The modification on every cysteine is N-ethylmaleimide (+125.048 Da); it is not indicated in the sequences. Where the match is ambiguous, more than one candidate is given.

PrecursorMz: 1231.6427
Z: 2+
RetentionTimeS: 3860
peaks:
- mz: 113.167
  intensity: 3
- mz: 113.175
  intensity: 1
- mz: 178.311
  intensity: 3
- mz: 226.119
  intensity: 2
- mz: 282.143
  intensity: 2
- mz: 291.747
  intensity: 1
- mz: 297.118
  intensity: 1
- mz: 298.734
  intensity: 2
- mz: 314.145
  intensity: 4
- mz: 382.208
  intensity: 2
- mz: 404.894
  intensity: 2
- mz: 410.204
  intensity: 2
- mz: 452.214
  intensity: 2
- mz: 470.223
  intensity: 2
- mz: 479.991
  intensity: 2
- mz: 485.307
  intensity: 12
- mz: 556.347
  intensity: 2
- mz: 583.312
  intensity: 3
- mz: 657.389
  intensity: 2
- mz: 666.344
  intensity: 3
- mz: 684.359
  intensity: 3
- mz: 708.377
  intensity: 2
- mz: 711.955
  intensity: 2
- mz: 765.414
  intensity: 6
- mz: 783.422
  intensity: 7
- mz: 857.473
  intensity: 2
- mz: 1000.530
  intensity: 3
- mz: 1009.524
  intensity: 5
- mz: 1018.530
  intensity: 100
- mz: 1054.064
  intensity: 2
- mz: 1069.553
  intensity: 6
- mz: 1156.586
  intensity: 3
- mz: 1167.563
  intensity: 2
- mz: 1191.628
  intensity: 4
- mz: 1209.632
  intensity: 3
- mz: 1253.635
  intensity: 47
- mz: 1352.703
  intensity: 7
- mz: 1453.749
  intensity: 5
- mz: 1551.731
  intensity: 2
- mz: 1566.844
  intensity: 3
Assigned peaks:
226.119 int. PQ
282.143 b3-NH3
410.204 b5-NH3
470.223 int. PPSST
485.307 y4
556.347 y5
657.389 y6
708.377 b8
857.473 y8
1009.524 b11
1018.530 y20++
1054.064 y21++
1069.553 y10
1156.586 y11
1191.628 b13-H2O
1209.632 b13
1253.635 y12
1352.703 y13
1453.749 y14
1566.844 y15
Suggested sequence: ALNGAPPSSTLTVPSPDEATAPQLK (99%)
PTMs: none
Error: +0.3 ppm
Matched intensity: 80%
Bond coverage: 13 of 24
Neutral mass: 2461.271 Da

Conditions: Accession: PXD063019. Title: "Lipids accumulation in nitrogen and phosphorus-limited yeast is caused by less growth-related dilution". The study's record names Yarrowia lipolytica and Rhodotorula toruloides. Sample details: strain: IFO0880; material: cells; method: label-free data-dependent acquisition, Orbitrap Fusion Lumos. Proteins were subjected to digestion with trypsin. The method of fragmentation was HCD.